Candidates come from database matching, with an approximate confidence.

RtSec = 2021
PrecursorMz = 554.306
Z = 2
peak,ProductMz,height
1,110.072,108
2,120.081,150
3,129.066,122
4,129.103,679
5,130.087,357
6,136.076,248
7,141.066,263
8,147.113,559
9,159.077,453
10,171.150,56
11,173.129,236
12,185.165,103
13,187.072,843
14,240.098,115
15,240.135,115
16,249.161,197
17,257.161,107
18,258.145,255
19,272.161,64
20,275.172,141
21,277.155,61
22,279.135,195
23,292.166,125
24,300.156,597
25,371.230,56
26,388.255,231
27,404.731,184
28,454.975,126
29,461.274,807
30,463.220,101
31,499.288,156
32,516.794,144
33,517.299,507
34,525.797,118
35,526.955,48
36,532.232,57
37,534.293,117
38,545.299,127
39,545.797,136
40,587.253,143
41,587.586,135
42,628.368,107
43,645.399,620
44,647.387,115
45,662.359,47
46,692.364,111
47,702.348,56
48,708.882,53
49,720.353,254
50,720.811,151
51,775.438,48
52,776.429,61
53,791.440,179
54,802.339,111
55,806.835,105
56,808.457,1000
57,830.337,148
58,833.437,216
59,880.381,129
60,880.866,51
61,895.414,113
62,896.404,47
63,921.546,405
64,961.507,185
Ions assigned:
147.113 → y1
275.172 → y2
388.255 → y3
517.299 → y4
645.399 → y5
808.457 → y6
404.731 → y6++
921.546 → y7
461.274 → y7++
525.797 → y8++
187.072 → b2
300.156 → b3
463.220 → b4
720.353 → b6
833.437 → b7
961.507 → b8
129.103 → y1-H2O
130.087 → y1-NH3
257.161 → y2-H2O
258.145 → y2-NH3
371.230 → y3-NH3
499.288 → y4-H2O
628.368 → y5-NH3
791.440 → y6-NH3
516.794 → y8-H2O++
702.348 → b6-H2O
159.077 → a2
272.161 → a3
692.364 → a6
545.299 → precursor-H2O++
545.797 → precursor-NH3++
249.161 → int(LY-CO)
277.155 → int(LY)
292.166 → int(YK)
534.293 → int(ELYK)
136.076 → imm. Y
Putative IDs:
- GELYKELQK (99%)
PTMs: none | Elemental formula: C50H82N12O16 | Theoretical neutral mass: 1106.5972 Da | Bond coverage: 8 of 8

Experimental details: The sample originates from Homo sapiens. The proteins underwent trypsin digestion. The fragmentation method was HCD.